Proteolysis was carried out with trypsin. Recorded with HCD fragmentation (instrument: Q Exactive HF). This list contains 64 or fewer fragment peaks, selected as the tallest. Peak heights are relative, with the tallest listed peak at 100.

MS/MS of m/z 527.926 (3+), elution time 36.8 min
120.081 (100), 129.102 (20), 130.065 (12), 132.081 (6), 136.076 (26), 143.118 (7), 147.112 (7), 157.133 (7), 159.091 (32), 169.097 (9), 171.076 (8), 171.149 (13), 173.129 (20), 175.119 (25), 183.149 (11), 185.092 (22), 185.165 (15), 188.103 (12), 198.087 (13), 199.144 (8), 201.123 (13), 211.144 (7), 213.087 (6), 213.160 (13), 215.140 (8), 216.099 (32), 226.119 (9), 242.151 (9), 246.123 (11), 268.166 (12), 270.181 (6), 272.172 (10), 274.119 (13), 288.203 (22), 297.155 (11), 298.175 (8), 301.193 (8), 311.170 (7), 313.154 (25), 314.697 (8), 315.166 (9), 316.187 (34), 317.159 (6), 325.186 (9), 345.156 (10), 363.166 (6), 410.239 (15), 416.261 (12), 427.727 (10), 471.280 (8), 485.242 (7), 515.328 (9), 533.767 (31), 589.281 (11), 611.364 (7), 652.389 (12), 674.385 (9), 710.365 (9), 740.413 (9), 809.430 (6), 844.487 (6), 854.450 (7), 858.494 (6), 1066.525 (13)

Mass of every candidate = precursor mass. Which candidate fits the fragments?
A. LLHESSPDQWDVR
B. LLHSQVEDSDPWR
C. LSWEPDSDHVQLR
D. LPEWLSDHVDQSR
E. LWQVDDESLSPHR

C, peptide LSWEPDSDHVQLR. Matched b and y ions: 1 for A, 1 for B, 11 for C, 2 for D and 1 for E.

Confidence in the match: 99%
Ion assignments: 175.12 (y1), 288.20 (y2), 416.26 (y3), 515.33 (y4), 652.39 (y5), 854.45 (y7), 427.73 (y7²⁺), 485.24 (y8²⁺), 1066.53 (y9), 533.77 (y9²⁺), 201.12 (b2), 589.28 (y10-H2O²⁺), 173.13 (a2), 159.09 (Imm-W)